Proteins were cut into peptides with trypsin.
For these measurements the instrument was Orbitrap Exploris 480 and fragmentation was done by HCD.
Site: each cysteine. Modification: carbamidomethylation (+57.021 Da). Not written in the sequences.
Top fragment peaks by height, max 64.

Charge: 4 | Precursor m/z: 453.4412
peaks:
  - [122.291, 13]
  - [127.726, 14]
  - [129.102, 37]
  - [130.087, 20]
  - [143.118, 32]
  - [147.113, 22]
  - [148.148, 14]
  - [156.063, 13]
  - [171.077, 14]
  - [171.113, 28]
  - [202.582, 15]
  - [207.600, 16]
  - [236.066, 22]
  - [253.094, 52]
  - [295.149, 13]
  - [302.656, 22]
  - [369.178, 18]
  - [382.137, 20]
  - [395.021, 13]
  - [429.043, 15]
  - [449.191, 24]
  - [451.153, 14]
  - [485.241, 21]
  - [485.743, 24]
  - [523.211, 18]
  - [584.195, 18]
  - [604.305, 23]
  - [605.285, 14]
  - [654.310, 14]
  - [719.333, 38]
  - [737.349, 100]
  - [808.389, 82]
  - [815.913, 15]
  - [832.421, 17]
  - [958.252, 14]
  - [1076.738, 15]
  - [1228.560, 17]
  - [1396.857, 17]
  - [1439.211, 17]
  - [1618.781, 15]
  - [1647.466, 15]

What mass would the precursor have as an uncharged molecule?
In daltons, 1809.736, from (m/z − 1.00728) × 4.

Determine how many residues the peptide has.
15 amino acid residues.

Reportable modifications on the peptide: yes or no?
No reportable modification.

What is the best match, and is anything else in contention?
#1 DHESDEEHLDGERDK, probability 99%

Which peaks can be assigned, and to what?
b2 at 253.094, y6 at 719.333, y1-H2O at 129.102, prec-NH3++++ at 449.191, y8++ M+1 at 485.743, y5 at 604.305, y1 at 147.113, y5++ at 302.656, y8++ at 485.241, b3 at 382.137, y1-NH3 at 130.087, b5 at 584.195, y7 at 832.421, y10-H2O++ at 605.285, b4-H2O at 451.153

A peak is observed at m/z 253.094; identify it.
That's b2 at m/z 253.094, in other words the first 2 residues (DH), charge 1+.

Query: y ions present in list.
y1, y5, y6, y7 and y8.

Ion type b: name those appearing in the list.
b2, b3 and b5.

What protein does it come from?
Neurobeachin isoform X1 (LOC113502961, A0A7E5WIJ5), residues 1435 to 1449.